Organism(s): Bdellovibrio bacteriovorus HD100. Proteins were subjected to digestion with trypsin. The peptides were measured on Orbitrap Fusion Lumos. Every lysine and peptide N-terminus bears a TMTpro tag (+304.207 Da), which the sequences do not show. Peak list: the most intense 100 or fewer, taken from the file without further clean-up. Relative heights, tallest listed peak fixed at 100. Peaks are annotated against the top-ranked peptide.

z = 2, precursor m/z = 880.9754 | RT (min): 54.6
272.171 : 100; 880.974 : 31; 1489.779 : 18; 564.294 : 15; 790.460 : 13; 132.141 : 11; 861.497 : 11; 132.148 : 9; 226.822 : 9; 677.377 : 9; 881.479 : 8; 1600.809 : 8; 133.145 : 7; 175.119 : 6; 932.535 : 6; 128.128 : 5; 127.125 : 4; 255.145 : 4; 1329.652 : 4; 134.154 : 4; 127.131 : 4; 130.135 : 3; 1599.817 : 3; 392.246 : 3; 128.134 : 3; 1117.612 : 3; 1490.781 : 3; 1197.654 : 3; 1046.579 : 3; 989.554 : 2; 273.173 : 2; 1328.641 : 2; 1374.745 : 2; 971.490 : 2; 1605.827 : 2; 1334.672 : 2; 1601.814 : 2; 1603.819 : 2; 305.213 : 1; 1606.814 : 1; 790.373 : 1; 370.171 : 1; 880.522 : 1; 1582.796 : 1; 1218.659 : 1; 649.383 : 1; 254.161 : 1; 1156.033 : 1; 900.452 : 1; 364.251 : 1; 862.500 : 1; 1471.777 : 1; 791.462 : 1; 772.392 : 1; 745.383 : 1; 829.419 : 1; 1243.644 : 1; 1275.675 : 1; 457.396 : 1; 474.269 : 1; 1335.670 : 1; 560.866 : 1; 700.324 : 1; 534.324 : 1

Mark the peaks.
175.119 is y1 | 272.171 is y2 | 772.392 is y8 | 829.419 is y9 | 900.452 is y10 | 971.490 is y11 | 1197.654 is y13 | 392.246 is b1 | 564.294 is b3 | 677.377 is b4 | 790.460 is b5 | 861.497 is b6 | 932.535 is b7 | 989.554 is b8 | 1046.579 is b9 | 1117.612 is b10 | 1218.659 is b11 | 1275.675 is b12 | 1374.745 is b13 | 1489.779 is b14 | 254.161 is y2-H2O | 255.145 is y2-NH3 | 370.171 is y3-NH3 | 1471.777 is b14-H2O | 364.251 is a1 | 649.383 is a4 | 880.974 is precursor²⁺ | 305.213 is intact tag | 127.125 is reporter ion | 127.131 is reporter ion | 128.128 is reporter ion | 128.134 is reporter ion | 130.135 is reporter ion | 132.141 is reporter ion | 132.148 is reporter ion | 133.145 is reporter ion | 134.154 is reporter ion | 273.173 is y2 isotope | 791.462 is b5 isotope | 862.500 is b6 isotope | 881.479 is precursor²⁺ isotope | 1490.781 is b14 isotope

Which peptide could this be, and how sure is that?
SGDIIAAGGATGVDPR (firm)

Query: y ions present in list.
y1, y2, y8, y9, y10, y11 and y13.

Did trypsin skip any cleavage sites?
No site was missed.

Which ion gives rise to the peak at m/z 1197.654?
The ion y13 accounts for m/z 1197.654: the last 13 residues (IIAAGGATGVDPR), charge 1+.